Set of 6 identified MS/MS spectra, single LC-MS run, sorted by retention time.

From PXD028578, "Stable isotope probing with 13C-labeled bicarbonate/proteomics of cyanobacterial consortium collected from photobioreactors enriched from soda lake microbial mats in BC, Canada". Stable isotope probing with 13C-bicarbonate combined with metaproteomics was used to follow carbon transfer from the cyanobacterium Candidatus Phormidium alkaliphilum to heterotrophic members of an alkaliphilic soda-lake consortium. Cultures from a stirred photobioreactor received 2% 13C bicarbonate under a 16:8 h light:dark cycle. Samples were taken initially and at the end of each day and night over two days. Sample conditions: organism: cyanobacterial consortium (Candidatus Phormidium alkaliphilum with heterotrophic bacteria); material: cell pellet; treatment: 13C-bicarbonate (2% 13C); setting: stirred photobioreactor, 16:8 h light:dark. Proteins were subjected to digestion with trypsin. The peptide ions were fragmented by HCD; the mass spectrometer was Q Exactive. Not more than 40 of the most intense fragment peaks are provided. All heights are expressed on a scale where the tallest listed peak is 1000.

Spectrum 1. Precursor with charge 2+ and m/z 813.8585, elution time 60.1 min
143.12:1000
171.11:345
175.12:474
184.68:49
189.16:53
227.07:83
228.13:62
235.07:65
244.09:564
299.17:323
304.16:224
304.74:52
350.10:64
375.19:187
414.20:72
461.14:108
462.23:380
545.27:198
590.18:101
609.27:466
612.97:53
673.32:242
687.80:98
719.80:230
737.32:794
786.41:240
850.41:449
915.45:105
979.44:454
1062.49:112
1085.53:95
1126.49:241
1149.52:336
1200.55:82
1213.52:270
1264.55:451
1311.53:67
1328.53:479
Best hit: AVQDSM(ox)ELQM(ox)SAER
Probability correct: 0.99
Chemical formula: C63H107N19O27S2 | Measured neutral mass: 1625.702 Da
What each peak is:
143.12:1000 "a2"
171.11:345 "b2"
175.12:474 "y1"
184.68:49 "n/a"
189.16:53 "n/a"
227.07:83 "n/a"
228.13:62 "internal-VQ"
235.07:65 "internal-SM(ox)"
244.09:564 "internal-QD"
299.17:323 "b3"
304.16:224 "y2"
304.74:52 "n/a"
350.10:64 "internal-DSM(ox)"
375.19:187 "y3"
414.20:72 "b4"
461.14:108 "n/a"
462.23:380 "y4"
545.27:198 "y5-CH4SO"
590.18:101 "n/a"
609.27:466 "y5"
612.97:53 "n/a"
673.32:242 "y6-CH4SO"
687.80:98 "n/a"
719.80:230 "y12-H2O(2+)"
737.32:794 "y6"
786.41:240 "y7-CH4SO"
850.41:449 "y7"
915.45:105 "y8-CH4SO"
979.44:454 "y8"
1062.49:112 "y9-CH4SO"
1085.53:95 "n/a"
1126.49:241 "y9"
1149.52:336 "y10-CH4SO"
1200.55:82 "n/a"
1213.52:270 "y10"
1264.55:451 "y11-CH4SO"
1311.53:67 "y11-NH3"
1328.53:479 "y11"

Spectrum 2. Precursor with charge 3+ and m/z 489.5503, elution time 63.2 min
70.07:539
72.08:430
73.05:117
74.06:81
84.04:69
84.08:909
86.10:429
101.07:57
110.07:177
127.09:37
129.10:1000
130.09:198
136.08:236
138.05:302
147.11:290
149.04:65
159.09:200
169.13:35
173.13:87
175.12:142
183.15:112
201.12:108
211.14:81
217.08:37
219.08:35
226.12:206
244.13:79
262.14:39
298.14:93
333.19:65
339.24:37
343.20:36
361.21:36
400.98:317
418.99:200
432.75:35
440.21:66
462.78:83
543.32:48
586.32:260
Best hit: AM(ox)VGHSDDAYAWK
Probability correct: 0.90
Chemical formula: C64H91N17O21S | Measured neutral mass: 1465.629 Da
What each peak is:
70.07:539 "n/a"
72.08:430 "imm(V)"
73.05:117 "n/a"
74.06:81 "y1(2+)"
84.04:69 "n/a"
84.08:909 "imm(K-NH3)"
86.10:429 "n/a"
101.07:57 "n/a"
110.07:177 "imm(H)"
127.09:37 "n/a"
129.10:1000 "y1-H2O"
130.09:198 "y1-NH3"
136.08:236 "imm(Y)"
138.05:302 "n/a"
147.11:290 "y1"
149.04:65 "n/a"
159.09:200 "imm(W)"
169.13:35 "n/a"
173.13:87 "n/a"
175.12:142 "n/a"
183.15:112 "n/a"
201.12:108 "n/a"
211.14:81 "n/a"
217.08:37 "n/a"
219.08:35 "b2"
226.12:206 "n/a"
244.13:79 "n/a"
262.14:39 "n/a"
298.14:93 "n/a"
333.19:65 "y2"
339.24:37 "n/a"
343.20:36 "n/a"
361.21:36 "n/a"
400.98:317 "n/a"
418.99:200 "n/a"
432.75:35 "n/a"
440.21:66 "n/a"
462.78:83 "n/a"
543.32:48 "n/a"
586.32:260 "n/a"

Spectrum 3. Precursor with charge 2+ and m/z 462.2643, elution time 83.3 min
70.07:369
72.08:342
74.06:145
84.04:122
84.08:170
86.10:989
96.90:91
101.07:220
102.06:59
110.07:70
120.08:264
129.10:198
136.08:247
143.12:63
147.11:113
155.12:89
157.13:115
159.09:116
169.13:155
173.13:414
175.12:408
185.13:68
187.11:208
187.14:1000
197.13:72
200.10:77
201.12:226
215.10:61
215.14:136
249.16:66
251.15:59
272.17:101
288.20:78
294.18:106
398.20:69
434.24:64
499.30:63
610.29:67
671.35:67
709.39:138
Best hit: TLTNTVFK
Probability correct: 0.90
Chemical formula: C42H70N10O13 | Measured neutral mass: 922.514 Da
What each peak is:
70.07:369 "n/a"
72.08:342 "imm(V)"
74.06:145 "a1"
84.04:122 "n/a"
84.08:170 "imm(K-NH3)"
86.10:989 "imm(L/I)"
96.90:91 "n/a"
101.07:220 "n/a"
102.06:59 "n/a"
110.07:70 "n/a"
120.08:264 "imm(F)"
129.10:198 "y1-H2O"
136.08:247 "n/a"
143.12:63 "n/a"
147.11:113 "y1"
155.12:89 "n/a"
157.13:115 "n/a"
159.09:116 "n/a"
169.13:155 "n/a"
173.13:414 "internal-TV-CO"
175.12:408 "n/a"
185.13:68 "n/a"
187.11:208 "n/a"
187.14:1000 "a2"
197.13:72 "b2-H2O"
200.10:77 "n/a"
201.12:226 "internal-TV"
215.10:61 "n/a"
215.14:136 "b2"
249.16:66 "n/a"
251.15:59 "n/a"
272.17:101 "n/a"
288.20:78 "n/a"
294.18:106 "y2"
398.20:69 "n/a"
434.24:64 "n/a"
499.30:63 "n/a"
610.29:67 "n/a"
671.35:67 "n/a"
709.39:138 "y6"

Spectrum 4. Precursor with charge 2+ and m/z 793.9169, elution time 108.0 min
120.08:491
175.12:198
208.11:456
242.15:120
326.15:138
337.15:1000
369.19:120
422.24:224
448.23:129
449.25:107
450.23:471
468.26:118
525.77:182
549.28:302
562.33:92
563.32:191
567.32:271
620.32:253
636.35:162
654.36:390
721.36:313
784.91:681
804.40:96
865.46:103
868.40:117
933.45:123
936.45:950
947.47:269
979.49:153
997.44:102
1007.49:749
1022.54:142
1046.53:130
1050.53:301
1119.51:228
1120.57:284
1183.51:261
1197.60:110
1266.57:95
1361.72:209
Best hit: VAAEGLVGSYIHTGGR
Probability correct: 0.90
Chemical formula: C69H111N21O22 | Measured neutral mass: 1585.819 Da
What each peak is:
120.08:491 "n/a"
175.12:198 "y1"
208.11:456 "n/a"
242.15:120 "b3"
326.15:138 "n/a"
337.15:1000 "n/a"
369.19:120 "n/a"
422.24:224 "n/a"
448.23:129 "n/a"
449.25:107 "n/a"
450.23:471 "n/a"
468.26:118 "n/a"
525.77:182 "n/a"
549.28:302 "n/a"
562.33:92 "n/a"
563.32:191 "n/a"
567.32:271 "n/a"
620.32:253 "n/a"
636.35:162 "n/a"
654.36:390 "n/a"
721.36:313 "n/a"
784.91:681 "precursor-H2O(2+)"
804.40:96 "n/a"
865.46:103 "n/a"
868.40:117 "n/a"
933.45:123 "n/a"
936.45:950 "n/a"
947.47:269 "b10"
979.49:153 "n/a"
997.44:102 "n/a"
1007.49:749 "n/a"
1022.54:142 "n/a"
1046.53:130 "y10"
1050.53:301 "n/a"
1119.51:228 "n/a"
1120.57:284 "n/a"
1183.51:261 "n/a"
1197.60:110 "n/a"
1266.57:95 "n/a"
1361.72:209 "n/a"
Another precursor seems to contribute: RPDVVSPGGNAFGEEM(ox)TATC(cam)LR (3+), giving b3 369.19, y3 448.23, b4 468.26, y4 549.28, b5 567.32, y5 620.32, b6 654.36, y6 721.36, b9 865.46, y7 868.40, b10 979.49, b11 1050.53, y10 1183.51, b12 1197.60

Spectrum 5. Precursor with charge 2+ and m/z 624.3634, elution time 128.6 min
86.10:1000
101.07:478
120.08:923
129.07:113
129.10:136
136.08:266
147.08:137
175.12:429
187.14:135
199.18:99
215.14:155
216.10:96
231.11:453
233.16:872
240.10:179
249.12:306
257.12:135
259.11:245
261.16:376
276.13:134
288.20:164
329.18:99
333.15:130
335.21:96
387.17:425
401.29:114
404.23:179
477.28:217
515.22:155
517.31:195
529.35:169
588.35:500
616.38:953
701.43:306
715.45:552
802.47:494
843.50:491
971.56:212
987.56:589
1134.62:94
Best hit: IFGQTIAIAASR
Probability correct: 0.90
Chemical formula: C56H94N16O16 | Measured neutral mass: 1246.712 Da
What each peak is:
86.10:1000 "imm(L/I)"
101.07:478 "imm(Q)"
120.08:923 "imm(F)"
129.07:113 "n/a"
129.10:136 "n/a"
136.08:266 "n/a"
147.08:137 "n/a"
175.12:429 "y1"
187.14:135 "internal-TI-CO"
199.18:99 "n/a"
215.14:155 "internal-TI"
216.10:96 "n/a"
231.11:453 "n/a"
233.16:872 "a2"
240.10:179 "n/a"
249.12:306 "n/a"
257.12:135 "n/a"
259.11:245 "n/a"
261.16:376 "b2"
276.13:134 "n/a"
288.20:164 "n/a"
329.18:99 "n/a"
333.15:130 "internal-FGQ"
335.21:96 "n/a"
387.17:425 "n/a"
401.29:114 "n/a"
404.23:179 "n/a"
477.28:217 "n/a"
515.22:155 "n/a"
517.31:195 "y5"
529.35:169 "n/a"
588.35:500 "y6"
616.38:953 "n/a"
701.43:306 "y7"
715.45:552 "n/a"
802.47:494 "y8"
843.50:491 "n/a"
971.56:212 "n/a"
987.56:589 "y10"
1134.62:94 "y11"

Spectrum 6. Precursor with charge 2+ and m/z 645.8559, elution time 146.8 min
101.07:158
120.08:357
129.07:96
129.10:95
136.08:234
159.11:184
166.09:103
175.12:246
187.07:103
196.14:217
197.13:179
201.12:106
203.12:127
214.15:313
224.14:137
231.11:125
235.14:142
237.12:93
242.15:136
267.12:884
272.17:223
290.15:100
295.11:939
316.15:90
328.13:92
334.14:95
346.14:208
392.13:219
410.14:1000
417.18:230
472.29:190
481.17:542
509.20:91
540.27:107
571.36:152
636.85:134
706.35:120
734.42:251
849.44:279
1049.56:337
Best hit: QLSLDYVSIPR
Probability correct: 0.99
Chemical formula: C58H95N15O18 | Measured neutral mass: 1289.697 Da
What each peak is:
101.07:158 "a1"
120.08:357 "n/a"
129.07:96 "n/a"
129.10:95 "n/a"
136.08:234 "imm(Y)"
159.11:184 "n/a"
166.09:103 "n/a"
175.12:246 "y1"
187.07:103 "n/a"
196.14:217 "n/a"
197.13:179 "n/a"
201.12:106 "n/a"
203.12:127 "n/a"
214.15:313 "a2"
224.14:137 "b2-H2O"
231.11:125 "n/a"
235.14:142 "n/a"
237.12:93 "n/a"
242.15:136 "b2"
267.12:884 "n/a"
272.17:223 "y2"
290.15:100 "n/a"
295.11:939 "n/a"
316.15:90 "internal-SLD"
328.13:92 "n/a"
334.14:95 "n/a"
346.14:208 "n/a"
392.13:219 "n/a"
410.14:1000 "n/a"
417.18:230 "n/a"
472.29:190 "y4"
481.17:542 "n/a"
509.20:91 "n/a"
540.27:107 "b5-NH3"
571.36:152 "y5"
636.85:134 "precursor-H2O(2+)"
706.35:120 "n/a"
734.42:251 "y6"
849.44:279 "y7"
1049.56:337 "y9"